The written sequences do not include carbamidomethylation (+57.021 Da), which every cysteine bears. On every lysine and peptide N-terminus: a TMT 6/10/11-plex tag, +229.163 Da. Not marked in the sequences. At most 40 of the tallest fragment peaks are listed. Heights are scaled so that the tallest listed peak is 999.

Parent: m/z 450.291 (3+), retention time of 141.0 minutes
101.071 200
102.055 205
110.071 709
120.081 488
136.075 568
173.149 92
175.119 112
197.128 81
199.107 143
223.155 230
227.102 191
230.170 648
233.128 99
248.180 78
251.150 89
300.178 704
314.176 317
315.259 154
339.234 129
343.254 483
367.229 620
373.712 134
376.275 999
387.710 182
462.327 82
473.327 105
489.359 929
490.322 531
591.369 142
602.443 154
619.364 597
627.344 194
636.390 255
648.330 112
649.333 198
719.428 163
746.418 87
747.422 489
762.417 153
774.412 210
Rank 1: LFEQILK (prob. 99%)
Chemical formula: C59[13C]8H111N11[15N]2O15
Monoisotopic mass: 1347.8532 Da
Bonds covered: 6 of 6
Precursor neutral mass: 1347.851 Da
Order not fixed by the main ion series: none
Identified fragments:
101.071 200 imm Q
102.055 205 imm E
110.071 709 ?
120.081 488 imm F
136.075 568 ?
173.149 92 ?
175.119 112 ?
197.128 81 ?
199.107 143 ?
223.155 230 ?
227.102 191 ?
230.170 648 intact tag
233.128 99 ?
248.180 78 ?
251.150 89 ?
300.178 704 ?
314.176 317 ?
315.259 154 a1
339.234 129 ?
343.254 483 b1
367.229 620 ?
373.712 134 ?
376.275 999 y1
387.710 182 ?
462.327 82 a2
473.327 105 ?
489.359 929 y2
490.322 531 b2
591.369 142 a3
602.443 154 y3
619.364 597 b3
627.344 194 ?
636.390 255 ?
648.330 112 ?
649.333 198 ?
719.428 163 a4
746.418 87 ?
747.422 489 b4
762.417 153 ?
774.412 210 ?

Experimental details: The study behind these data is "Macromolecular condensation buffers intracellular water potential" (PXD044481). The sample material stems from Mus musculus. Peptides were produced with trypsin as the protease. Which instrument and fragmentation? Q Exactive and HCD.